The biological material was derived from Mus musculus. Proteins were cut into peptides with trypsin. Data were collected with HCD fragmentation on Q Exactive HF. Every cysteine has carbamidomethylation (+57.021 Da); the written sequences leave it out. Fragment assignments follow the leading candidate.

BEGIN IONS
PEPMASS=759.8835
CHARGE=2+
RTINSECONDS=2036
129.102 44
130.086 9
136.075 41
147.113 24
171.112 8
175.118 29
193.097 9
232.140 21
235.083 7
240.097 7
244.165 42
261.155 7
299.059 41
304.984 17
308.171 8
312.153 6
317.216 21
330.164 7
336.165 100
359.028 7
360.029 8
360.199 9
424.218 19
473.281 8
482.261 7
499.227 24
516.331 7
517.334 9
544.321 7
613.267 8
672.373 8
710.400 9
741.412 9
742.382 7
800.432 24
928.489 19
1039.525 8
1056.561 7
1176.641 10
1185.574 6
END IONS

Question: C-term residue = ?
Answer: Arginine, R.

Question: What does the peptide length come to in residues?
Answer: 13 amino acid residues.

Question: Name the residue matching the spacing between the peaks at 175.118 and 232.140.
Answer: A residue mass of 57.021, that of glycine (G), matches the observed gap of 57.022.

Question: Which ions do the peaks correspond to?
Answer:
- 175.118: y1 +R
- 232.140: y2 +G
- 360.199: y3 +Q
- 473.281: y4 +L
- 544.321: y5 +A
- 672.373: y6 +Q
- 800.432: y7 +Q
- 928.489: y8 +Q
- 1056.561: y9 +Q
- 1185.574: y10 +E
- 171.112: b2 +LG
- 1039.525: y9-NH3
- 136.075: immonium Y

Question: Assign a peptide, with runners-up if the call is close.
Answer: LGYEQQQQALQGR 0.99

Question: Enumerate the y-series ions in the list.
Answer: y1, y2, y3, y4, y5, y6, y7, y8, y9 and y10.

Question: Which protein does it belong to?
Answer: Retinoic acid-induced protein 1 (Rai1, Q61818), residues 267 to 279.

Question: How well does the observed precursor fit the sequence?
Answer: The deviation from the calculated m/z of 759.8866 is -4.1 ppm.

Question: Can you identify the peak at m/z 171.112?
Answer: The identity of the m/z 171.112 peak is b2: the first 2 residues (LG), charge 1+.